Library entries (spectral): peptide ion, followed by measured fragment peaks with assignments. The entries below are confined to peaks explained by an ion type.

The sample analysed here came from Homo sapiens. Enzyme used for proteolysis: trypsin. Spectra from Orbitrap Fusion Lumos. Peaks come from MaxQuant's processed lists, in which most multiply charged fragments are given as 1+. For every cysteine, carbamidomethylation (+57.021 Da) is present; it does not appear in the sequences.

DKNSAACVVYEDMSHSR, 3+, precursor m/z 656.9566
136.076 67 imm(Y)
226.119 15 b2-H2O
486.243 15 y4
512.711 17 y8(2+)
617.285 15 y5
732.311 25 y6
747.313 9 b7
762.833 9 y13(2+)
846.384 25 b8
861.353 53 y7
889.373 19 b16-NH3(2+)
945.446 11 b9
1024.416 100 y8
1123.483 37 y9
1382.589 8 y11
Estimated probability: 0.98